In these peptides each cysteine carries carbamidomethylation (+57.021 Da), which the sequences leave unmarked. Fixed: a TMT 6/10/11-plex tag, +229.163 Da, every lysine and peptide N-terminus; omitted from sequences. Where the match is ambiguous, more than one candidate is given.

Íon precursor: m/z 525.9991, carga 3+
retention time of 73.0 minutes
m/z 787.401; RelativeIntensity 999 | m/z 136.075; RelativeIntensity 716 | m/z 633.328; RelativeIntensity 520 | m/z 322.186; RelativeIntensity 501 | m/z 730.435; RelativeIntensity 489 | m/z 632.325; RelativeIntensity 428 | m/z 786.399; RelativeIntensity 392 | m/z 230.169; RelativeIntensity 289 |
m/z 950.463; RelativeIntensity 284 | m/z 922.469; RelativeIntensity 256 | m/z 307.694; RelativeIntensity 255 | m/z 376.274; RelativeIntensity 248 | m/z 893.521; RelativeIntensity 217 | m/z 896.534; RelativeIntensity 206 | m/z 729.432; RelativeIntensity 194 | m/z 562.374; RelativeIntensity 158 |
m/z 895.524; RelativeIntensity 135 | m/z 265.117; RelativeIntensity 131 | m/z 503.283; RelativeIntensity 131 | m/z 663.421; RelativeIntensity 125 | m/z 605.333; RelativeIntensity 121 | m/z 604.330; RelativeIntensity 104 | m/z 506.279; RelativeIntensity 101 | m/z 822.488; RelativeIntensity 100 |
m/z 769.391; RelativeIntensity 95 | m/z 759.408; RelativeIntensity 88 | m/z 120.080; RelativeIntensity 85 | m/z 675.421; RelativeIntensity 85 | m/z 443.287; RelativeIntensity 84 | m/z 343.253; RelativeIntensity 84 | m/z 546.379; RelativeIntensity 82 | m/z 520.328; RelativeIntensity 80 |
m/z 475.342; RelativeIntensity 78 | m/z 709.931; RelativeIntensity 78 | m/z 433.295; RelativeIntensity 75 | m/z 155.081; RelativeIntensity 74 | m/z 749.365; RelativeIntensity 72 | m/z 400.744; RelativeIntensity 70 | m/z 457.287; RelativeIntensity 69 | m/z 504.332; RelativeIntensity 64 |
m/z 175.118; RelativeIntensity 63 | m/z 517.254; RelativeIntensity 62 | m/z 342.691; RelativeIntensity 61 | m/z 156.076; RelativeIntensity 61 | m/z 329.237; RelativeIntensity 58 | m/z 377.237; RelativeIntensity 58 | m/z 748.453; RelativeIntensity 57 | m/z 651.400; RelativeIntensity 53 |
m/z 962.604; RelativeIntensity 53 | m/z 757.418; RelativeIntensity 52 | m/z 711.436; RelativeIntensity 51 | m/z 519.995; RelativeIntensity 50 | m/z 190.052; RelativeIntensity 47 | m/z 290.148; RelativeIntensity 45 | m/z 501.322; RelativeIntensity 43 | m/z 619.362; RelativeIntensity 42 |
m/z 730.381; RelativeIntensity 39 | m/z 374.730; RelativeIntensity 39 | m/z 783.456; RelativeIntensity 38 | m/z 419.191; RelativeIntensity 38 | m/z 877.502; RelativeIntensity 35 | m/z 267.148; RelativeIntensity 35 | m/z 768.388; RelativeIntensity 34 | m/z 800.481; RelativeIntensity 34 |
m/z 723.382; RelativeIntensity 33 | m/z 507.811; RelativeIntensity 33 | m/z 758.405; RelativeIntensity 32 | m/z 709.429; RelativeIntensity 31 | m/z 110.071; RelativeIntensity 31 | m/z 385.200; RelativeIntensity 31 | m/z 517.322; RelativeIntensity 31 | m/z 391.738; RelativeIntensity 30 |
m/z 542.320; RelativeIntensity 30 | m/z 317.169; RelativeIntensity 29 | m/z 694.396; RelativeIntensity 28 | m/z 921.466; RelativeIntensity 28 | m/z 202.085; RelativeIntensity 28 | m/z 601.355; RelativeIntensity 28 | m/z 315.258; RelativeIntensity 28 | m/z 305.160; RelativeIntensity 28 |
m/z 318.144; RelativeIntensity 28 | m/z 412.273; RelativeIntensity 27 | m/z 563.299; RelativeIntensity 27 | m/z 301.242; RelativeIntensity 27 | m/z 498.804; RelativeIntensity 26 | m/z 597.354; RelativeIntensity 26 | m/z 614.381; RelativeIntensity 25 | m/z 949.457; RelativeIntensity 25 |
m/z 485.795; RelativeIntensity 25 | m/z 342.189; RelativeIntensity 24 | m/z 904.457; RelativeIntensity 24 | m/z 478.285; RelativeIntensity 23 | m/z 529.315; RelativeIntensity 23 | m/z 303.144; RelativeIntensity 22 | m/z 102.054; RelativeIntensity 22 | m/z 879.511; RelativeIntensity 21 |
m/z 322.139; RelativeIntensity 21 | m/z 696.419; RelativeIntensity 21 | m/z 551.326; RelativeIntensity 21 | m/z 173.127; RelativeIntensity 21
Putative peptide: RLDVSLTSVK
Probability correct: 99%
Modifications: only the fixed ones | Matched intensity: 19% | From protein: Galectin-3-binding protein (LGALS3BP, A0ABI7Y9R3) | Organism: Felis catus | Measured neutral mass: 1574.975 Da | Residues whose order the peaks leave open: R1-D3, V4-S5
Peak labels: whole tag 230.169 | b(3)++ 307.694 | y(1) 376.274 | b(5)-H2O++ 391.738 | b(5)++ 400.744 | b(6)++ 457.287 | y(2) 475.342 | b(7)-H2O++ 498.804 | b(7)++ 507.811 | parent-H2O+++ 519.995 | parent-H2O+++ 13C 520.328 | b(8)-H2O++ 542.320 | b(8)++ 551.326 | y(3) 562.374 | b(3)-NH3 597.354 | b(3) 614.381 | y(4) 663.421 | b(4)-NH3 696.419 | b(5)-NH3 783.456 | b(5) 800.481 | b(6)-NH3 896.534 | y(7) 962.604

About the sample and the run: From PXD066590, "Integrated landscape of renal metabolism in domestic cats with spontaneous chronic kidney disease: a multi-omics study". The material is from Felis catus. Sample details: material: kidney cortex. Proteins were proteolysed with trypsin. The spectra were recorded on Orbitrap Fusion Lumos.